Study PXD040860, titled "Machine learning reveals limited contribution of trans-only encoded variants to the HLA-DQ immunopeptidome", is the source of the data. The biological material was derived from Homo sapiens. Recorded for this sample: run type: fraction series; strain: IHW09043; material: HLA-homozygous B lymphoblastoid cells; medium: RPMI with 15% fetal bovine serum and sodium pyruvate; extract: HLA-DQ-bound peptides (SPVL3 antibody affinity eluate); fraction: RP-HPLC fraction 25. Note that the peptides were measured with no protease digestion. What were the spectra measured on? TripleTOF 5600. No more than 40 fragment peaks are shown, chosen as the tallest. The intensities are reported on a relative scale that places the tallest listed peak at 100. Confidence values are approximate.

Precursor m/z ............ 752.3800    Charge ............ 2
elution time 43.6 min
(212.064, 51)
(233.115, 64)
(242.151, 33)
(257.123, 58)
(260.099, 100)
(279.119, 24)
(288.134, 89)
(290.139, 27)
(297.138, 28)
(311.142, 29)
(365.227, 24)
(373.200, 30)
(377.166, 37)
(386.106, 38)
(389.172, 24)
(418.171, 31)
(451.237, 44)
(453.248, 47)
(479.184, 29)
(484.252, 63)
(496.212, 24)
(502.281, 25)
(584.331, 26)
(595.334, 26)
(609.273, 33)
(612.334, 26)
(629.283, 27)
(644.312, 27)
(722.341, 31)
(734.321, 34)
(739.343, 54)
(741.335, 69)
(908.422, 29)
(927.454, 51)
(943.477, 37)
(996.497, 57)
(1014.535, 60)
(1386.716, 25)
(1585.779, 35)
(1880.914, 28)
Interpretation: TWTIQGAANALSGDV, probability 90% / TWTLQGAANALSGDV, probability 5%
Error: +5.9 ppm
Explained intensity: 38%
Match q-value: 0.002
Order taken from the database: T1-W2, Q5-N9
Ion assignments, assuming the first:
(212.064, 51) n/a
(233.115, 64) y2
(242.151, 33) n/a
(257.123, 58) n/a
(260.099, 100) n/a
(279.119, 24) n/a
(288.134, 89) b2
(290.139, 27) y3
(297.138, 28) n/a
(311.142, 29) n/a
(365.227, 24) n/a
(373.200, 30) n/a
(377.166, 37) y4
(386.106, 38) n/a
(389.172, 24) b3
(418.171, 31) n/a
(451.237, 44) n/a
(453.248, 47) n/a
(479.184, 29) n/a
(484.252, 63) b4-H2O
(496.212, 24) n/a
(502.281, 25) b4
(584.331, 26) n/a
(595.334, 26) n/a
(609.273, 33) n/a
(612.334, 26) b5-H2O
(629.283, 27) n/a
(644.312, 27) n/a
(722.341, 31) n/a
(734.321, 34) n/a
(739.343, 54) n/a
(741.335, 69) b7-NH3
(908.422, 29) n/a
(927.454, 51) n/a
(943.477, 37) b9
(996.497, 57) b10-H2O
(1014.535, 60) b10
(1386.716, 25) b14
(1585.779, 35) n/a
(1880.914, 28) n/a